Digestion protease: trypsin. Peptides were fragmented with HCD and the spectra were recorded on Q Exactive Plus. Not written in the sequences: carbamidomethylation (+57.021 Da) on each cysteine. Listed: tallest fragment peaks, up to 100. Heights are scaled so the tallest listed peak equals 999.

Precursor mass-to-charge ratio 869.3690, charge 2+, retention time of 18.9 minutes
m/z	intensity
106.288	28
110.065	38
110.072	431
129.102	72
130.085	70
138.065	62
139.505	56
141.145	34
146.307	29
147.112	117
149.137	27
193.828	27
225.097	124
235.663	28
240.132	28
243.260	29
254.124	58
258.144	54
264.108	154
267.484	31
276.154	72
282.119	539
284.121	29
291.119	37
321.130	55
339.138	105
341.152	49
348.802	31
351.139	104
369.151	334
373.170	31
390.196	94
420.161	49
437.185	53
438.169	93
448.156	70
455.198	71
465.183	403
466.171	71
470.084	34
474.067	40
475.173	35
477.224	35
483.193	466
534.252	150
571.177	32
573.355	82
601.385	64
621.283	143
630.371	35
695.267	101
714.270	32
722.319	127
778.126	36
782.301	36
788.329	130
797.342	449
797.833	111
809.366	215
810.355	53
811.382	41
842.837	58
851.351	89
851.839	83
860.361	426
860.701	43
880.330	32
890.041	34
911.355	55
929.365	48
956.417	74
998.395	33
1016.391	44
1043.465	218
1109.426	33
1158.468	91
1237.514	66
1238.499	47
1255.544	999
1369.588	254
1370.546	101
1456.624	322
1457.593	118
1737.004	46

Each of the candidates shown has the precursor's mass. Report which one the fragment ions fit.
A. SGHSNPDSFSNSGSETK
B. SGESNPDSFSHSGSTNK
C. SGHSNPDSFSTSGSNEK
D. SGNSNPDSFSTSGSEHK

C
b and y ions with a match: 18 for A, 3 for B, 23 for C and 3 for D.

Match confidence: 99%
Explained peaks:
- y1, 147.112
- y2, 276.154
- y3, 390.196
- y4, 477.224
- y5, 534.252
- y6, 621.283
- y7, 722.319
- y8, 809.366
- y9, 956.417
- y10, 1043.465
- y11, 1158.468
- y12, 1255.544
- y13, 1369.588
- y14, 1456.624
- y15²⁺, 797.342
- b3, 282.119
- b4, 369.151
- b5, 483.193
- b7, 695.267
- b8, 782.301
- b9, 929.365
- b9²⁺, 465.183
- b10, 1016.391
- y1-H2O, 129.102
- y1-NH3, 130.085
- y2-H2O, 258.144
- y3-NH3, 373.170
- y12-H2O, 1237.514
- y12-NH3, 1238.499
- y15-H2O²⁺, 788.329
- b3-H2O, 264.108
- b4-H2O, 351.139
- b5-NH3, 466.171
- b9-H2O, 911.355
- b10-H2O, 998.395
- a3, 254.124
- a4, 341.152
- a5, 455.198
- precursor-H2O²⁺, 860.361
- int HS, 225.097
- int HSN-H2O, 321.130
- int HSN, 339.138
- Imm-H, 110.072